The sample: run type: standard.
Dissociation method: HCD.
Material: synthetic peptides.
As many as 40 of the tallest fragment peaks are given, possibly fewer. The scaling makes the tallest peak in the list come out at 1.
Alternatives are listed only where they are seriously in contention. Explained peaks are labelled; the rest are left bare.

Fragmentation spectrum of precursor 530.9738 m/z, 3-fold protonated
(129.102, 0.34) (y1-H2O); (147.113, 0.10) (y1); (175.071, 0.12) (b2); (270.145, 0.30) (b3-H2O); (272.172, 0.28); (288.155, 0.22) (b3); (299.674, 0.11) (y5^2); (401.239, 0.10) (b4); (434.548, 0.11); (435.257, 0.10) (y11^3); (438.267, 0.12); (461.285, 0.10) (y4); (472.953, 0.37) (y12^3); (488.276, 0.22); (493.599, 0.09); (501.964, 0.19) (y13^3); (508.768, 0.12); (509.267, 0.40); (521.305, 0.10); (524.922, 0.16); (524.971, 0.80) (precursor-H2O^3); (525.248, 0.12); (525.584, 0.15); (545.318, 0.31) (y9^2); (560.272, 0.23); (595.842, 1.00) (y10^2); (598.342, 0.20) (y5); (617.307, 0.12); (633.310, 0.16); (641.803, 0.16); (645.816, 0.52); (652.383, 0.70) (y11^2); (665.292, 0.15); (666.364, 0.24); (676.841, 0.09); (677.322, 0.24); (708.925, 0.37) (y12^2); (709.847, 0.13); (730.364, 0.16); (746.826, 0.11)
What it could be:
- SSLITHQLIHTGRK, probability 99%
Modified residues: none
Theoretical neutral mass: 1589.9002 Da
Error: -0.4 ppm
Intensity explained: 56%
Bonds covered: 8 of 13
Neutral mass: 1589.900 Da
Residues whose order the peaks leave open: H6-I9, T11-R13